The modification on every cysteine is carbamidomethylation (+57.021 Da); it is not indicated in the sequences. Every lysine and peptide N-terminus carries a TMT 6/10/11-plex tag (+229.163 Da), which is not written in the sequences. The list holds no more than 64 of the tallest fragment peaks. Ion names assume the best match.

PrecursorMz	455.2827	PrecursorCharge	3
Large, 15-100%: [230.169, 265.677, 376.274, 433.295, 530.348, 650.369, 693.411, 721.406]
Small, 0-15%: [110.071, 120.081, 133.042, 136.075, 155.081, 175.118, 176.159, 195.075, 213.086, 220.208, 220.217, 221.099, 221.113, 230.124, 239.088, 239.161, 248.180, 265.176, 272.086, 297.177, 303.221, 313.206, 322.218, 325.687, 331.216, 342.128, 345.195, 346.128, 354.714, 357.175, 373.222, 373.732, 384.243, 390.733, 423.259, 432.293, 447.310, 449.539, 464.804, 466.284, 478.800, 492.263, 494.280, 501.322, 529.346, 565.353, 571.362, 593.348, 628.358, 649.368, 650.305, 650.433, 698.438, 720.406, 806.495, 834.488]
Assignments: 376.274 [y1]; 433.295 [y2]; 530.348 [y3]; 265.677 [y3^2]; 322.218 [y4^2]; 331.216 [b1]; 494.280 [b2]; 593.348 [b3]; 650.369 [b4]; 721.406 [b5]; 834.488 [b6]; 303.221 [a1]; 466.284 [a2]; 565.353 [a3]; 693.411 [a5]; 806.495 [a6]; 155.081 [int PG]; 136.075 [imm(Y)]; 230.169 [tag ion]
Proposed peptide: TYVGALPGK
Reliability: 99%
Molecular formula: C58[13C]8H108N12[15N]2O16; Precursor error: -1.0 ppm; Explained intensity: 78%; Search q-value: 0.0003; Organism: Oceanidesulfovibrio marinus; Observed mass: 1362.826 Da

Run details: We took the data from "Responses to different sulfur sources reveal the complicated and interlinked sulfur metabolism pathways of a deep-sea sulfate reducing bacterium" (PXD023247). The sample derives from Oceanidesulfovibrio marinus. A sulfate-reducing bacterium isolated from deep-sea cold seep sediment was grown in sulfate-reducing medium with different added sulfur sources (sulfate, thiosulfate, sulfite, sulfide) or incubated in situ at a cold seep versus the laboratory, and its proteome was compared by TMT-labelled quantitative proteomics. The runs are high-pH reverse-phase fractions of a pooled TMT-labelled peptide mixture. For digestion, trypsin was used. Setup: Q Exactive Plus, HCD.